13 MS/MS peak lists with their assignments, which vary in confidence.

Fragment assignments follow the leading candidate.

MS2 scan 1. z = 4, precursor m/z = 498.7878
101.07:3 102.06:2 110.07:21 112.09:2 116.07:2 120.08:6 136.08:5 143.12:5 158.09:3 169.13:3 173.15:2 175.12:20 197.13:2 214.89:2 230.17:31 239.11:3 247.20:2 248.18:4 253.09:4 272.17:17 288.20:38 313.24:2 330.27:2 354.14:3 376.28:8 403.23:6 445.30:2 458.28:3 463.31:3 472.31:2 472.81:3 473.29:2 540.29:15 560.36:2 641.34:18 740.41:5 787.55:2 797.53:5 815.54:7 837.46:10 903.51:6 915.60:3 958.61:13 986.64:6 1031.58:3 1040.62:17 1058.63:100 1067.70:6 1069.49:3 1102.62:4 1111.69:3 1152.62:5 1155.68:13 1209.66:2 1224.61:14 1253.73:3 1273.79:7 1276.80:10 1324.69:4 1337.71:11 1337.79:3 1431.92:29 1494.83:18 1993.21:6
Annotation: 1058.63: b4, 288.20: y2, 230.17: whole tag, 110.07: immonium H, 175.12: y1, 641.34: y5, 1040.62: b4-H2O, 540.29: y4, 1155.68: b5, 837.46: y7, 815.54: b2, 403.23: y3, 797.53: b2-H2O, 740.41: y6, 253.09: HD internal, 169.13: PV-CO internal, 239.11: TH internal, 158.09: y1-NH3, 458.28: b1, 354.14: THD internal, 915.60: a3, 101.07: immonium Q, 787.55: a2, 112.09: immonium R-NH3, 197.13: PV internal, 472.31: b3++
Leading candidate: [+229.1629]-K[+100.0160]K[+229.1629]QDPPVTHDLR
Conf.: 0.90
Modified residues: a TMT 6/10/11-plex tag on the N-terminus, succinylation on K1 and a TMT 6/10/11-plex tag on K2
Mass error: +0.8 ppm
Protein match: DnaJ homolog subfamily B member 1 (DNAJB1, P25685)
Order not fixed by the main ion series: none

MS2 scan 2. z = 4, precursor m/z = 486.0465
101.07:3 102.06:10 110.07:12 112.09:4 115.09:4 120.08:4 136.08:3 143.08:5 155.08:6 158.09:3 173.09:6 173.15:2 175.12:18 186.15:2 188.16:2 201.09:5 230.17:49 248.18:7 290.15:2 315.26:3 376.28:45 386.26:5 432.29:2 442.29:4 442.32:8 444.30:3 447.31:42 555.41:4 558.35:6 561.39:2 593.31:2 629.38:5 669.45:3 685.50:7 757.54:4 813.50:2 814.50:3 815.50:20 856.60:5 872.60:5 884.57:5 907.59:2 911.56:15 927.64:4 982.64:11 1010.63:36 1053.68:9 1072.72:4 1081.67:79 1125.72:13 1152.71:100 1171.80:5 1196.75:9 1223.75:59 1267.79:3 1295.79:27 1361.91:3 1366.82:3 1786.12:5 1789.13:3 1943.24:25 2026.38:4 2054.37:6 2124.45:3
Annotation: 1152.71: b10, 1081.67: b9, 1223.75: b11, 230.17: whole tag, 376.28: y1, 447.31: y2, 1010.63: b8, 911.56: b7, 982.64: a8, 102.06: immonium E, 1053.68: a9, 155.08: PG internal, 173.09: AE-CO internal, 558.35: y3-H2O, 201.09: AE internal, 143.08: AA internal, 112.09: immonium R-NH3, 115.09: AA-CO internal
Leading candidate: GRK[+229.1629]PGSVVAAAAAEAK[+229.1629]
Conf.: 0.90
Modified residues: a TMT 6/10/11-plex tag on K3 and a TMT 6/10/11-plex tag on K16
Mass error: -0.2 ppm
Protein match: Methyl-CpG-binding protein 2 (MECP2, P51608)
Order not fixed by the main ion series: G1-V7, A12-E14

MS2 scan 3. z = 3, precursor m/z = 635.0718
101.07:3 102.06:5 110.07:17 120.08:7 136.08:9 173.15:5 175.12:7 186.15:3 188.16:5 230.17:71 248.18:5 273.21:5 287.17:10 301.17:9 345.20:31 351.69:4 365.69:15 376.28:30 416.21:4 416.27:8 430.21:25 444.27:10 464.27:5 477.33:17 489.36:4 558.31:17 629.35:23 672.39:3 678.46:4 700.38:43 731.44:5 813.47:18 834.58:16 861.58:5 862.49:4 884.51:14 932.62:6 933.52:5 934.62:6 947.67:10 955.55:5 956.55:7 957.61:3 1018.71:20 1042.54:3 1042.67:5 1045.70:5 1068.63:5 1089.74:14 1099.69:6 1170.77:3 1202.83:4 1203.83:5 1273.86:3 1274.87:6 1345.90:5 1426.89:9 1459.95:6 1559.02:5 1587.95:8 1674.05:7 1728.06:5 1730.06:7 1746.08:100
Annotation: 230.17: whole tag, 700.38: b5, 345.20: b1, 376.28: y1, 629.35: b4, 1018.71: y5, 813.47: b6, 558.31: b3, 477.33: y2, 834.58: y3, 884.51: b7, 1089.74: y6, 444.27: b2, 947.67: y4, 416.27: a2, 956.55: b8 iso1, 1274.87: y8 iso1, 1068.63: b9, 1203.83: y7 iso1, 955.55: b8, 1202.83: y7, 672.39: a5, 1273.86: y8
Leading candidate: [+229.1629]-DVNAAIAAIK[+229.1629]TK[+229.1629] as its M+1 isotope
Conf.: 0.99
Modified residues: a TMT 6/10/11-plex tag on the N-terminus, a TMT 6/10/11-plex tag on K10 and a TMT 6/10/11-plex tag on K12
Protein match: Tubulin alpha-4A chain (TUBA4A, P68366)
Order not fixed by the main ion series: none

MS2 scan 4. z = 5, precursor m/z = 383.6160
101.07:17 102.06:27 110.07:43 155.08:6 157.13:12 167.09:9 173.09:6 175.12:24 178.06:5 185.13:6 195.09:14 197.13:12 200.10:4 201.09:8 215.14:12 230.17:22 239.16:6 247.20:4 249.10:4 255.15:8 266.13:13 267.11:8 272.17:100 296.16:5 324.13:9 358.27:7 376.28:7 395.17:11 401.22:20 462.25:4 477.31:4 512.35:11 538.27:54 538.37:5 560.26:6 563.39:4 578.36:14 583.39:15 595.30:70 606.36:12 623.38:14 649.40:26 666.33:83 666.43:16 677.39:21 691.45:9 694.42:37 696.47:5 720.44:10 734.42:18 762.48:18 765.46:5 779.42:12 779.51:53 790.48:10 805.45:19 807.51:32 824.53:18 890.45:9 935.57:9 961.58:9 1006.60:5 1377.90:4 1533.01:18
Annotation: 272.17: y2, 666.33: y6, 595.30: y5, 538.27: y4, 779.51: a5, 110.07: immonium H, 694.42: b4, 807.51: b5, 102.06: immonium E, 175.12: y1, 230.17: whole tag, 677.39: b4-NH3, 401.22: y3, 101.07: immonium Q, 666.43: a4, 623.38: b3, 195.09: GH internal, 266.13: HQ internal, 157.13: AL-CO internal, 606.36: b3-NH3, 779.42: y7, 395.17: AGHE internal, 790.48: b5-NH3, 935.57: b6, 890.45: y8-H2O, 167.09: GH-CO internal, 324.13: GHE internal, 201.09: AE internal, 267.11: HE internal, 255.15: y2-NH3, 358.27: b1, 173.09: AE-CO internal, 185.13: AL internal, 239.16: b2-H2O++, 1006.60: b7, 477.31: b2-H2O, 200.10: QA internal, 249.10: HE-H2O internal
Leading candidate: [+229.1629]-KHQALQAEIAGHEPR
Conf.: 0.90
Other possibilities: K[+229.1629]HQALQAEIAGHEPR - 0.10
The peaks do not settle the modification site.
Modified residues: a TMT 6/10/11-plex tag on the N-terminus
Mass error: +0.1 ppm
Protein match: Spectrin alpha chain, non-erythrocytic 1 (SPTAN1, Q13813)
Order not fixed by the main ion series: H2-Q3

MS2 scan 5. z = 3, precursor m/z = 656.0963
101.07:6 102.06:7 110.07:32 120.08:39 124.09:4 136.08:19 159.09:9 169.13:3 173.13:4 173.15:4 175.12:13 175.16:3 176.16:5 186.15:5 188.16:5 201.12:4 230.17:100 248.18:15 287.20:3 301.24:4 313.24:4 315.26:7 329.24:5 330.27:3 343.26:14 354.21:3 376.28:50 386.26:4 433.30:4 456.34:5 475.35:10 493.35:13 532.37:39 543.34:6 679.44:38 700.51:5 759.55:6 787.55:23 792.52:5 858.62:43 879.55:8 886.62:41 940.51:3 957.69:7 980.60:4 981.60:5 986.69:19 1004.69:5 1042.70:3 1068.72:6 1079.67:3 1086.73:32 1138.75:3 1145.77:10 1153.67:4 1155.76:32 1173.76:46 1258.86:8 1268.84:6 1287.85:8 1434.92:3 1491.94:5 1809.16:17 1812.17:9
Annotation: 230.17: whole tag, 376.28: y1, 1173.76: b7, 858.62: a4, 886.62: b4, 532.37: y3, 120.08: immonium F, 679.44: y4, 1155.76: b7-H2O, 1086.73: b6, 787.55: b3, 343.26: b1, 493.35: b5++, 475.35: y2, 1145.77: a7, 879.55: y6, 315.26: a1, 759.55: a3, 1268.84: b8-H2O, 1068.72: b6-H2O, 700.51: b2, 792.52: y5, 981.60: y7 iso1, 201.12: VT internal, 980.60: y7, 173.13: VT-CO internal, 1079.67: y8
Leading candidate: [+229.1629]-LK[+229.1629]SVVTSIFGVK[+229.1629] as its M+1 isotope
Conf.: 0.99
Modified residues: a TMT 6/10/11-plex tag on the N-terminus, a TMT 6/10/11-plex tag on K2 and a TMT 6/10/11-plex tag on K12
Protein match: Isoleucine--tRNA ligase, cytoplasmic (IARS1, P41252)
Order not fixed by the main ion series: none

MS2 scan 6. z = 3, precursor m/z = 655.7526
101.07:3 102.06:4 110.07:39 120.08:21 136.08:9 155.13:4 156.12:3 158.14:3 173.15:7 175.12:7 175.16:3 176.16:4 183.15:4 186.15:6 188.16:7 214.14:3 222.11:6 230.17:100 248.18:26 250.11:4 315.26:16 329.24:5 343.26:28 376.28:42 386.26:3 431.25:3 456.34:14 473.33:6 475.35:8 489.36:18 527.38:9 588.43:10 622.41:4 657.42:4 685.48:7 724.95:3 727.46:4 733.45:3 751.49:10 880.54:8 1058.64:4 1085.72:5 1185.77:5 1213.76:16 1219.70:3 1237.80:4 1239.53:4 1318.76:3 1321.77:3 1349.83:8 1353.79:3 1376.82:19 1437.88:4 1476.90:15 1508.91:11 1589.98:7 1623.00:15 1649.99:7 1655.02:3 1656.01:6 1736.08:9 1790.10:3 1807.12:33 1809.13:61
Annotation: 230.17: whole tag, 376.28: y1, 343.26: b1, 1376.82: b8, 489.36: y2, 1213.76: b7, 315.26: a1, 456.34: b2, 1508.91: y9, 588.43: y3, 751.49: y4, 136.08: immonium Y, 527.38: b3, 880.54: y5, 1185.77: a7, 1237.80: y6, 1437.88: y8, 102.06: immonium E, 727.46: b5
Leading candidate: [+229.1629]-LLAEAK[+229.1629]EYVIK[+229.1629] as its M+1 isotope
Conf.: 0.99
Modified residues: a TMT 6/10/11-plex tag on the N-terminus, a TMT 6/10/11-plex tag on K6 and a TMT 6/10/11-plex tag on K11
Protein match: Transcription elongation factor SPT6 (SUPT6H, Q7KZ85)
Order not fixed by the main ion series: E4-A5

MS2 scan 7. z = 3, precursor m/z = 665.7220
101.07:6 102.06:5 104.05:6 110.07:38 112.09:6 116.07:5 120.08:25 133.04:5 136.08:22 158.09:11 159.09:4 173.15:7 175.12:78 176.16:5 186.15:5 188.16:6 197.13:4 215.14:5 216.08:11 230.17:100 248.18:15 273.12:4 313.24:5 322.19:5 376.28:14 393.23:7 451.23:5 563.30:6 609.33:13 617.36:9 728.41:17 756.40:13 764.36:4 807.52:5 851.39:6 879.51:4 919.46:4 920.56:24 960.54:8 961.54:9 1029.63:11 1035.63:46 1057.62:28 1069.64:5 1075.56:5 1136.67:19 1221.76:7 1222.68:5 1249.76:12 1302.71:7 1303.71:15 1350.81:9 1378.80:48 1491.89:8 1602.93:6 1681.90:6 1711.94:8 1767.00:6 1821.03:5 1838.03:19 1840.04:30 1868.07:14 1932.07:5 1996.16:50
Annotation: 230.17: whole tag, 175.12: y1, 1378.80: b8, 1035.63: b5, 136.08: immonium Y, 1136.67: b6, 1249.76: b7, 158.09: y1-NH3, 1350.81: a8, 617.36: y5, 1491.89: b9, 960.54: y8, 1221.76: a7, 393.23: b1, 1602.93: y12, 112.09: immonium R-NH3, 102.06: immonium E, 807.52: b3, 1075.56: y9, 273.12: y2-NH3
Leading candidate: [+229.1629]-YGK[+229.1629]IDTIEIITDR
Conf.: 0.99
Modified residues: a TMT 6/10/11-plex tag on the N-terminus and a TMT 6/10/11-plex tag on K3
Mass error: -0.6 ppm
Protein match: Heterogeneous nuclear ribonucleoproteins A2/B1 (HNRNPA2B1, P22626)
Order not fixed by the main ion series: G2-K3, I10-D12

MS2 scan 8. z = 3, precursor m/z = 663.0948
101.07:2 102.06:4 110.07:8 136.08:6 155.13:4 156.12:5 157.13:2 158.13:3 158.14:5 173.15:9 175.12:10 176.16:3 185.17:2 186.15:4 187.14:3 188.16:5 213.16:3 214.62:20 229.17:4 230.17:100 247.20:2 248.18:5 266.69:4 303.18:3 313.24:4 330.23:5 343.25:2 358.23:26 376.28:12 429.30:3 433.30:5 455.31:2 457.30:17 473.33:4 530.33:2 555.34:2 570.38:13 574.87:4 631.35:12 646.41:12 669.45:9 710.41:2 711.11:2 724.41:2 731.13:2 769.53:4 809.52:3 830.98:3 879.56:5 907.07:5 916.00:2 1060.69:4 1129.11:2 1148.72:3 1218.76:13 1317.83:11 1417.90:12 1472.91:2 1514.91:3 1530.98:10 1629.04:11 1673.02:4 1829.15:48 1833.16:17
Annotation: 230.17: whole tag, 358.23: b1, 457.30: b2, 570.38: b3, 1218.76: y9, 646.41: y5, 376.28: y1, 1629.04: y13, 1317.83: y10, 669.45: b4, 330.23: a1, 433.30: y2, 1060.69: y7, 429.30: a2, 101.07: immonium Q
Leading candidate: [+229.1629]-QVIVVASGK[+229.1629]GGVGK[+229.1629] as its M+1 isotope
Conf.: 0.99
Modified residues: a TMT 6/10/11-plex tag on the N-terminus, a TMT 6/10/11-plex tag on K9 and a TMT 6/10/11-plex tag on K14
Protein match: Iron-sulfur cluster transfer protein NUBPL (NUBPL, Q8TB37)
Order not fixed by the main ion series: A6-S7, G8-K9, G10-V12

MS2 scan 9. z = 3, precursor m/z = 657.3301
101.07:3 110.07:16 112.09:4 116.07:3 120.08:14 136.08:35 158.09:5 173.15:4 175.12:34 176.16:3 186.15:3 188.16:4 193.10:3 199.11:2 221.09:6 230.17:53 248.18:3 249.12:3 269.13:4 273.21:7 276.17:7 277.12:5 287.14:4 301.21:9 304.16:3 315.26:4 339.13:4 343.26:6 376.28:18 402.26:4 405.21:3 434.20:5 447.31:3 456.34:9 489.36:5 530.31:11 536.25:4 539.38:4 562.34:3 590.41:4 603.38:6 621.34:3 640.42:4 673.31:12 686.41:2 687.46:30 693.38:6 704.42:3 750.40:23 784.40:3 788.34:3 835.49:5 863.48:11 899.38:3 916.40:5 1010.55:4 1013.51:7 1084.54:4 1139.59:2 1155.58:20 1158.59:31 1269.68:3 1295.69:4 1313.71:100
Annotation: 230.17: whole tag, 136.08: immonium Y, 175.12: y1, 110.07: immonium H, 673.31: y5, 456.34: b2, 276.17: y2, 343.26: b1, 603.38: b3, 158.09: y1-NH3, 916.40: y7, 112.09: immonium R-NH3, 640.42: b4-CH4SO, 536.25: y4, 315.26: a1, 539.38: b3-CH4SO, 704.42: b4, 101.07: immonium Q, 899.38: y7-NH3, 788.34: y6, 405.21: y3, 686.41: b4-H2O
Leading candidate: [+229.1629]-ILM[+15.9949]TYSVQDHMETR as its M+1 isotope
Conf.: 0.99
Modified residues: a TMT 6/10/11-plex tag on the N-terminus and oxidation on M3
Protein match: Tyrosine-protein kinase BAZ1B (BAZ1B, Q9UIG0)
Order not fixed by the main ion series: Y5-V7

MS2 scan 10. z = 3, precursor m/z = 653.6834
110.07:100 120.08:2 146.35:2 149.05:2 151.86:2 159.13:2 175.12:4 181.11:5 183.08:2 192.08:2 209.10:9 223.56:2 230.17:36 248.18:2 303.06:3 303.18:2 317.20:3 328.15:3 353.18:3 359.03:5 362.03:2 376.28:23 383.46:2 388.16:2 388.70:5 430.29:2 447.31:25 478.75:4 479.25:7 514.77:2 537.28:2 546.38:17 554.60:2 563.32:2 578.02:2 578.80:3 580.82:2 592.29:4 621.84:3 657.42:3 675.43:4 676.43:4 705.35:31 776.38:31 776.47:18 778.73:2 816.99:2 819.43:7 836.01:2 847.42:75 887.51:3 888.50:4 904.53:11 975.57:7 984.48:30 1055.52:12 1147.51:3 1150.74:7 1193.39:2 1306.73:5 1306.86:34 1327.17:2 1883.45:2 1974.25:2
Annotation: 110.07: immonium H, 847.42: b6, 230.17: whole tag, 776.38: b5, 705.35: b4, 984.48: b7, 447.31: y2, 376.28: y1, 776.47: y5, 546.38: y3, 1055.52: b8, 904.53: y6, 209.10: AH internal, 975.57: y7, 819.43: a6, 181.11: AH-CO internal, 675.43: y4, 592.29: b9++, 887.51: y6-NH3, 317.20: b1, 657.42: y4-H2O, 430.29: b2
Leading candidate: [+229.1629]-SLC[+57.0215]DAAHAQTEVAK[+229.1629]
Conf.: 0.99
Modified residues: a TMT 6/10/11-plex tag on the N-terminus, carbamidomethylation on C3 and a TMT 6/10/11-plex tag on K14
Mass error: -0.7 ppm
Protein match: Mitochondrial import receptor subunit TOM70 (TOMM70, O94826)
Order not fixed by the main ion series: C3-D4

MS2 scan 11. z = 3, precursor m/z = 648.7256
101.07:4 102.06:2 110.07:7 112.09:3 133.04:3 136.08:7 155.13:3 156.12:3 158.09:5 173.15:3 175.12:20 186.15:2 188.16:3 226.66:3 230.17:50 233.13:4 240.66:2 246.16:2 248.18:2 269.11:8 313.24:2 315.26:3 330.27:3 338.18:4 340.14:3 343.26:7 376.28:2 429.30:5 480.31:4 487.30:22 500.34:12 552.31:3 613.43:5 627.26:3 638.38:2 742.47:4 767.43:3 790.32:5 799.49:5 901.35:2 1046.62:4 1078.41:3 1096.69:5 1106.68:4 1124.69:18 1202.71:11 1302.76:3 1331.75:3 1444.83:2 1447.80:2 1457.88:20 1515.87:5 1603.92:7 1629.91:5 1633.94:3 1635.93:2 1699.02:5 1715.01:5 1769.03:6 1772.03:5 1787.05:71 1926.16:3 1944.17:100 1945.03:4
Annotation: 1944.17: parent, 230.17: whole tag, 487.30: y4, 175.12: y1, 1457.88: b10, 500.34: b3, 1202.71: y9, 799.49: b6, 429.30: b2, 1699.02: b12, 1515.87: y12, 613.43: b4, 158.09: y1-NH3, 742.47: b5, 101.07: immonium Q, 1046.62: y7, 330.27: a1, 1331.75: y10, 112.09: immonium R-NH3, 1444.83: y11, 102.06: immonium E, 246.16: y2
Leading candidate: K[+229.1629]AALEGVSK[+229.1629]DLQAR
Conf.: 0.50
Other possibilities: [+229.1629]-KAALEGVSK[+229.1629]DLQAR - 0.45
The peaks do not settle the modification site.
Protein match: E3 ubiquitin-protein ligase TRIM32 (TRIM32, Q13049)

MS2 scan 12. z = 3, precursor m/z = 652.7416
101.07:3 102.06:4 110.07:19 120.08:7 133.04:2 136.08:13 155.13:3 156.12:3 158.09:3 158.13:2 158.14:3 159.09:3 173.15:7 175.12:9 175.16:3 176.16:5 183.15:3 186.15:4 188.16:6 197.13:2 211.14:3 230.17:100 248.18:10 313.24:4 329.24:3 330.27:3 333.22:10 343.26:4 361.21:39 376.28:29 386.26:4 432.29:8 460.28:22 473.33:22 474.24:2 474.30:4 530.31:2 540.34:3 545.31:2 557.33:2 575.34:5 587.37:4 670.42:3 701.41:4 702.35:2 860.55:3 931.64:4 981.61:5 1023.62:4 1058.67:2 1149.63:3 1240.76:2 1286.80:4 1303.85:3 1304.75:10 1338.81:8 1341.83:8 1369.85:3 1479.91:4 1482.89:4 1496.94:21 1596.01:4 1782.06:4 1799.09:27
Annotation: 230.17: whole tag, 361.21: b1, 376.28: y1, 473.33: y2, 460.28: b2, 333.22: a1, 432.29: a2, 1482.89: b9, 701.41: y4, 587.37: y3, 670.42: b4, 557.33: b3, 1058.67: y5
Leading candidate: [+229.1629]-MVPLLNK[+229.1629]NNPK[+229.1629] as its M+1 isotope
Conf.: 0.99
Modified residues: a TMT 6/10/11-plex tag on the N-terminus, a TMT 6/10/11-plex tag on K7 and a TMT 6/10/11-plex tag on K11
Protein match: Junction plakoglobin (JUP, P14923)
Order not fixed by the main ion series: L5-N6

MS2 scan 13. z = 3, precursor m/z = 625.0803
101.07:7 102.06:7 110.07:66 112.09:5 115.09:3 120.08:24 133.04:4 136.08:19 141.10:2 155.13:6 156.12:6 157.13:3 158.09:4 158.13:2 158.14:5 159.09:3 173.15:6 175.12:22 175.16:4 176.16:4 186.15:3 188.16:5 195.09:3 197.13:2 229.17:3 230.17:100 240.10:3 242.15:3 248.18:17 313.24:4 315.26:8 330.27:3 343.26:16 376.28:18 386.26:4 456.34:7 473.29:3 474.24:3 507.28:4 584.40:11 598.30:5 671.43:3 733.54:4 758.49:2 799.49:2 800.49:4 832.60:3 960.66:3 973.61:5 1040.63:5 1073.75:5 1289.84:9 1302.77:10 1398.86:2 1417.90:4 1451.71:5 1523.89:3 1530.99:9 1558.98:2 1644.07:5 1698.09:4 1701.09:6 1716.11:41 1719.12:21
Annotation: 230.17: whole tag, 376.28: y1, 343.26: b1, 584.40: b3, 315.26: a1, 456.34: b2, 101.07: immonium Q, 1040.63: b7, 1073.75: y5, 733.54: y2, 800.49: b5 iso1, 671.43: b4, 832.60: y3, 960.66: y4, 799.49: b5
Leading candidate: [+229.1629]-LLQSQLQVK[+229.1629]K[+229.1629] as its M+1 isotope
Conf.: 0.90
Modified residues: a TMT 6/10/11-plex tag on the N-terminus, a TMT 6/10/11-plex tag on K9 and a TMT 6/10/11-plex tag on K10
Protein match: Splicing factor 45 (RBM17, Q96I25)
Order not fixed by the main ion series: none

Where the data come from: The sample originates from Homo sapiens. Cleavage enzyme: trypsin. The instrument was Q Exactive HF-X. Where isotope peaks gave a fragment's charge, it was converted to its singly charged m/z.